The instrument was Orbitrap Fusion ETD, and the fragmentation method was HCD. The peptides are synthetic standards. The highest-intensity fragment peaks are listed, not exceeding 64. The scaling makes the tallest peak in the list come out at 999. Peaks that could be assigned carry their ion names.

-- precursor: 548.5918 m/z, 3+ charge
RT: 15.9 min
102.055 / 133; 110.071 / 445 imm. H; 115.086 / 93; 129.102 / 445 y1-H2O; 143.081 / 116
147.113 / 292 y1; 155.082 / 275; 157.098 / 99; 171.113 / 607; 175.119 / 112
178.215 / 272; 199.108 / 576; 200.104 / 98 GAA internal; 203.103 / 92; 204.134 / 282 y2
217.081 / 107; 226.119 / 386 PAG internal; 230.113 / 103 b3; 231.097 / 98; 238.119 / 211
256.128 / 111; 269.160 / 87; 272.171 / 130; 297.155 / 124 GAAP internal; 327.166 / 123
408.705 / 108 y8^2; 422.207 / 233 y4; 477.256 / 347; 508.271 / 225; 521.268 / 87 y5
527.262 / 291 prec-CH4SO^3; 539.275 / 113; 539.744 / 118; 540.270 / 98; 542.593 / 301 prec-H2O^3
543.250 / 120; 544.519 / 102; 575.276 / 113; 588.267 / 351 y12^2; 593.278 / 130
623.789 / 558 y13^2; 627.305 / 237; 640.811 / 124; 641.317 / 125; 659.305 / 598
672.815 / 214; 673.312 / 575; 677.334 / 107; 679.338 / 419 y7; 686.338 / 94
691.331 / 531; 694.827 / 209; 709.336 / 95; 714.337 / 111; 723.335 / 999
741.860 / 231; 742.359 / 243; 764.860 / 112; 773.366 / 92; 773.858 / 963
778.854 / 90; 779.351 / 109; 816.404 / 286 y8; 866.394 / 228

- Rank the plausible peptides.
  TGAAPAGC(cam)AAHSAVAM(ox)GK
How sure: 98%
Close rivals: none close

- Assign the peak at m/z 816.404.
  The ion at m/z 816.404 is y8, corresponding to the last 8 residues (HSAVAMGK), charge 1+.